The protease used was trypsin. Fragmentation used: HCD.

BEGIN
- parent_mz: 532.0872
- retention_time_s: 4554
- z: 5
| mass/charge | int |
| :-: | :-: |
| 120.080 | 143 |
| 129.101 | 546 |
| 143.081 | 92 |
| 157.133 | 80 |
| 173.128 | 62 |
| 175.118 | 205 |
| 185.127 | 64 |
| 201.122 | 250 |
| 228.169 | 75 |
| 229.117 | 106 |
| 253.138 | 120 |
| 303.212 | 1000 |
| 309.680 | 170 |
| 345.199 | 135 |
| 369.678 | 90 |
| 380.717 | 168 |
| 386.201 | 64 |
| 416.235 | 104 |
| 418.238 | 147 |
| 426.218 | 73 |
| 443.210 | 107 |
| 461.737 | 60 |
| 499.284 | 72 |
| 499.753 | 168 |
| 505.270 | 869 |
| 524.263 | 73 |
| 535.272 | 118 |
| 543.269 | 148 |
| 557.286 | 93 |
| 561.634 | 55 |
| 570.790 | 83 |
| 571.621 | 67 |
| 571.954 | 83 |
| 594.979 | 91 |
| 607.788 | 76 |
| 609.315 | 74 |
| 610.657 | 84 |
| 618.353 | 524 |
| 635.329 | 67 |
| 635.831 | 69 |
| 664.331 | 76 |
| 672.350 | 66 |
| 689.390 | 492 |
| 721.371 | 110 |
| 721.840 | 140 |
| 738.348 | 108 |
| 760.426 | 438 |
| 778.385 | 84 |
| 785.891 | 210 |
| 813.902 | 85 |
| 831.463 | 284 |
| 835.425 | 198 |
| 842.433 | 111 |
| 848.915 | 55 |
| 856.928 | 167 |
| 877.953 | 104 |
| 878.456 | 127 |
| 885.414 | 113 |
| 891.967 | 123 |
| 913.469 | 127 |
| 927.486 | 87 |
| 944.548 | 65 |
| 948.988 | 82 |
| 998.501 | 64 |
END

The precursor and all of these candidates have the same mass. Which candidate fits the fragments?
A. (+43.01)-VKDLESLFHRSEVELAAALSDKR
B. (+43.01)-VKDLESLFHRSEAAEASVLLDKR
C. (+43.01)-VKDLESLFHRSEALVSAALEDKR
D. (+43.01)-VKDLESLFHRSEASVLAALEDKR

Which one? A, (+43.01)-VKDLESLFHRSEVELAAALSDKR.

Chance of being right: 0.99
Peak identities: 120.080 is immonium F, 143.081 is b1, 157.133 is int LA-CO, 173.128 is int SL-CO, 175.118 is y1, 185.127 is int LA, 201.122 is int SL, 229.117 is int DL, 253.138 is y4++, 303.212 is y2, 309.680 is y5++, 345.199 is y6++, 380.717 is y7++, 386.201 is b3, 416.235 is y8++, 418.238 is y3, 499.284 is b4, 505.270 is y4, 571.621 is b14+++, 571.954 is b14+++ iso1, 609.315 is b15+++, 618.353 is y5, 689.390 is y6, 760.426 is y7, 831.463 is y8, 856.928 is b14++, 913.469 is b15++, 944.548 is y9, 948.988 is b16++